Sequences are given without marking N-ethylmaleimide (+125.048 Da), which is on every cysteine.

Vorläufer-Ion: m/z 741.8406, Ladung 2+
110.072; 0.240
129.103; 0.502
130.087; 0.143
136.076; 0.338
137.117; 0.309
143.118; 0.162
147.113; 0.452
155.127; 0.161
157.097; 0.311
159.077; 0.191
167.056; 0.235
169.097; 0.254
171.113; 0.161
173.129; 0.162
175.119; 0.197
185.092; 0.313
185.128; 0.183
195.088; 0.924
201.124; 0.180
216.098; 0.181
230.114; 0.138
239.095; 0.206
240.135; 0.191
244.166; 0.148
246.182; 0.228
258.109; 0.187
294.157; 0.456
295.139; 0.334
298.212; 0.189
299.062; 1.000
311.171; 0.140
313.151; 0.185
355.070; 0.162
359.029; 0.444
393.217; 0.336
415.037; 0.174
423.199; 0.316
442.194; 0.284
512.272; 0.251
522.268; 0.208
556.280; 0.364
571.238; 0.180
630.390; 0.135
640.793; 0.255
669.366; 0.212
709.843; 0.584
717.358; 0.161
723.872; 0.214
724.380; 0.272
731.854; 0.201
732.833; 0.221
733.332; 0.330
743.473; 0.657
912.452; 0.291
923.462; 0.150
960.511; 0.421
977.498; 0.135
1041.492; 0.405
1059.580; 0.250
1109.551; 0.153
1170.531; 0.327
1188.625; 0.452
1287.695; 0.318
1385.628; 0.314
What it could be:
1. PSQEENELYM(ox)VK (0.90)
Modifications: oxidation on M10; Molecular formula: C63H99N15O24S; Calculated mass: 1481.6708 Da; Matched intensity: 39%; Cleavages seen: 10 of 11; Stretches of unproven order: N6-E7
Assigned peaks: 147.11 y1, 246.18 y2, 393.22 y3, 556.28 y4, 669.37 y5, 912.45 y7, 1041.49 y8, 1170.53 y9, 1385.63 y11, 185.09 b2, 313.15 b3, 442.19 b4, 571.24 b5, 129.10 y1-H2O, 130.09 y1-NH3, 977.50 y8-CH4SO, 640.79 y10-H2O++, 295.14 b3-H2O, 157.10 a2, 709.84 precursor-CH4SO++, 732.83 precursor-H2O++, 733.33 precursor-NH3++, 136.08 imm(Y)

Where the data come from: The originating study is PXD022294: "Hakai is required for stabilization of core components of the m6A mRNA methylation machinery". The origin of the sample is Drosophila melanogaster. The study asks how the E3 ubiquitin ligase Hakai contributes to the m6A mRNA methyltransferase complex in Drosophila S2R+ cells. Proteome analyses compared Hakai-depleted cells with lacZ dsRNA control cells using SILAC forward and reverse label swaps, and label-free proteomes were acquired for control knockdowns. Sample conditions: strain: S2R+; material: cells; silac mix: Hakai knockdown (heavy) vs lacZ control knockdown (light), forward. Protease for the digest: trypsin. Precursors were fragmented using HCD; instrument: Q Exactive Plus.